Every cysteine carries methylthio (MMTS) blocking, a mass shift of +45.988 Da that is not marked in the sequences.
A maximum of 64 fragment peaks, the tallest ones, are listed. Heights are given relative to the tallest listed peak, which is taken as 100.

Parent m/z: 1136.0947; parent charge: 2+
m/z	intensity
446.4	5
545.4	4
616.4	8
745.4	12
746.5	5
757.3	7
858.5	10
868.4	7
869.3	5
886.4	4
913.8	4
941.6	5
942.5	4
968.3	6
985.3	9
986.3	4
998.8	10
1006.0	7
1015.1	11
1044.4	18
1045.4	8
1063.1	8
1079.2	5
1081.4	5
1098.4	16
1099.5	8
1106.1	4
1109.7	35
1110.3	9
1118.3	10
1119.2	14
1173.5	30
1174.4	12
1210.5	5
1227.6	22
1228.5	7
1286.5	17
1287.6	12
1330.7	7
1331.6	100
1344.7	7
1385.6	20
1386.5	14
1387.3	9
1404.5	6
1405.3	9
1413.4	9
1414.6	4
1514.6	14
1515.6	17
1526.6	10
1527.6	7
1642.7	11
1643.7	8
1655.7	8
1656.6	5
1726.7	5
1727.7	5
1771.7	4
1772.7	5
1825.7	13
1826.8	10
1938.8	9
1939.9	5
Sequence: NKEQEKEVIEWIEAVIGEK
Chance of being right: 99%
Mods: none
Molecular formula: C101H163N25O34
Mass error: -2.0 ppm
Bond coverage: 16 of 18
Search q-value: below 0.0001
Taxon: Bemisia tabaci
Residues whose order the peaks leave open: E3-Q4, G17-E18
Interpreted peaks: y_5 = 545.4; y_6 = 616.4; y_7 = 745.4; y_8 = 858.5; y_9 = 1044.4; y_10 = 1173.5; y_11 = 1286.5; y_12 = 1385.6; y_13 = 1514.6; y_14 = 1642.7; y_15 = 1771.7; y_17²⁺ = 1015.1; y_18²⁺ = 1079.2; b_6 = 757.3; b_8 = 985.3; b_9 = 1098.4; b_10 = 1227.6; b_11 = 1413.4; b_12 = 1526.6; b_13 = 1655.7; b_14 = 1726.7; b_15 = 1825.7; b_16 = 1938.8; b_18²⁺ = 1063.1; y_17-H2O²⁺ = 1006.0; b_7-H2O = 868.4; b_8-NH3 = 968.3; b_9-NH3 = 1081.4; b_10-NH3 = 1210.5; y_7 13C = 746.5; b_8 13C = 986.3; y_9 13C = 1045.4; b_9 13C = 1099.5; y_10 13C = 1174.4; b_10 13C = 1228.5; y_11 13C = 1287.6; y_12 13C = 1386.5; b_12 13C = 1527.6; y_14 13C = 1643.7; b_13 13C = 1656.6; b_14 13C = 1727.7; y_15 13C = 1772.7; b_15 13C = 1826.8; b_16 13C = 1939.9

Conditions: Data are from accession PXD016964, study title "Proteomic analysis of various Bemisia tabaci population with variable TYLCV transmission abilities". The sample comes from Bemisia tabaci. Adults ground in liquid nitrogen, TCA-acetone precipitation, urea solubilisation, DTT reduction, MMTS blocking, trypsin digestion, SPE desalting; nanoLC C18 on LTQ Orbitrap Velos, top-10 DDA, triplicate injections with blanks. The proteins had been digested by trypsin. Measured on LTQ Orbitrap Velos. Fragment m/z values are accurate only to about 0.5.